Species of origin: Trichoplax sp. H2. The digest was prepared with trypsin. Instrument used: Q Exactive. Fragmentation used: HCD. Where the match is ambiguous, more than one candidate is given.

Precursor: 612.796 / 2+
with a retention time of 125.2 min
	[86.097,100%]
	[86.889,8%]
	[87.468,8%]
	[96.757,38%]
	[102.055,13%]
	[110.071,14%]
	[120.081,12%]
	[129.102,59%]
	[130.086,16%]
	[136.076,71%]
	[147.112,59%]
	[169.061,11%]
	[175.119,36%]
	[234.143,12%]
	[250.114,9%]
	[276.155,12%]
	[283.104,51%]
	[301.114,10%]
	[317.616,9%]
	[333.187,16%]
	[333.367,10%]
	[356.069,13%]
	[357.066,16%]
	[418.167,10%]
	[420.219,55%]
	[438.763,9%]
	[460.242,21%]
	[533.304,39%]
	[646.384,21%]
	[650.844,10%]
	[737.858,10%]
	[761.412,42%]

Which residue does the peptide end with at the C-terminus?
Arginine [R].

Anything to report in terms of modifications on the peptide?
None to report.

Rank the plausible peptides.
#1 EGNYDIISGTR (99%)

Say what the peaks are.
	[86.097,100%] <imm. L/I>
	[86.889,8%] <unassigned>
	[87.468,8%] <unassigned>
	[96.757,38%] <unassigned>
	[102.055,13%] <a1>
	[110.071,14%] <unassigned>
	[120.081,12%] <unassigned>
	[129.102,59%] <unassigned>
	[130.086,16%] <unassigned>
	[136.076,71%] <imm. Y>
	[147.112,59%] <unassigned>
	[169.061,11%] <b2-18>
	[175.119,36%] <y1>
	[234.143,12%] <unassigned>
	[250.114,9%] <unassigned>
	[276.155,12%] <unassigned>
	[283.104,51%] <b3-18>
	[301.114,10%] <b3>
	[317.616,9%] <unassigned>
	[333.187,16%] <y3>
	[333.367,10%] <unassigned>
	[356.069,13%] <unassigned>
	[357.066,16%] <unassigned>
	[418.167,10%] <unassigned>
	[420.219,55%] <y4>
	[438.763,9%] <unassigned>
	[460.242,21%] <unassigned>
	[533.304,39%] <y5>
	[646.384,21%] <y6>
	[650.844,10%] <unassigned>
	[737.858,10%] <unassigned>
	[761.412,42%] <y7>

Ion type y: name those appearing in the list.
y1, y3, y4, y5, y6 and y7.

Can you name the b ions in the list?
b3.

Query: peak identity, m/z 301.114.
The peak at m/z 301.114 comes from b3, that is, the first 3 residues (EGN), charge 1+.

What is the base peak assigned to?
m/z 86.097 corresponds to imm. L/I, i.e. the immonium ion of leucine or isoleucine.